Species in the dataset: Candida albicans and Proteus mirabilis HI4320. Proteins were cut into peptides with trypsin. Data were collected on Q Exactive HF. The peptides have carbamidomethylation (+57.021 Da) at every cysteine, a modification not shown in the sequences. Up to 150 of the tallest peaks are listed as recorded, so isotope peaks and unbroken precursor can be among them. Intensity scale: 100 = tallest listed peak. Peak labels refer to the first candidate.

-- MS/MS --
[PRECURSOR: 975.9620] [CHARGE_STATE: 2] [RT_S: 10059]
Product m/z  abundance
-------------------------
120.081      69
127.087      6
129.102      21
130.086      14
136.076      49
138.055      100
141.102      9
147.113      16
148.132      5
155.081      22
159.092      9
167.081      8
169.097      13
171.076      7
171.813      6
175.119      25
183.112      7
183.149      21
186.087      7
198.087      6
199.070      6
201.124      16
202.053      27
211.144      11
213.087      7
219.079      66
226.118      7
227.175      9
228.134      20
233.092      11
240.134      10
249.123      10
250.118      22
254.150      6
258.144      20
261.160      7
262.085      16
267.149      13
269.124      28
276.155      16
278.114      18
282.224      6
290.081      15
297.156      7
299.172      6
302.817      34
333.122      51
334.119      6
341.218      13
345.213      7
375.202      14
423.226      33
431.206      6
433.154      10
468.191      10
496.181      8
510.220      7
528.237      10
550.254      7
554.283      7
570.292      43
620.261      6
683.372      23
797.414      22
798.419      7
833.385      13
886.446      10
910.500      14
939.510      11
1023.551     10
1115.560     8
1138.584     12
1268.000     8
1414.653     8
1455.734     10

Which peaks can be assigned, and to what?
147.11  y1 +K
276.16  y2 +E
423.23  y3 +F
570.29  y4 +F
683.37  y5 +L
797.41  y6 +N
910.50  y7 +L
1455.73  y12
219.08  b2 +AM(ox)
333.12  b3 +N
496.18  b4 +Y
129.10  y1-H2O
130.09  y1-NH3
258.14  y2-H2O
155.08  b2-CH4SO
269.12  b3-CH4SO
468.19  a4
341.22  int(ILN)
375.20  int(NLF)
433.15  int(STED)
120.08  immonium F
136.08  immonium Y
798.42  y6 iso1

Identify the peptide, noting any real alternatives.
AM(ox)NYSTEDILNLFFEK (0.99)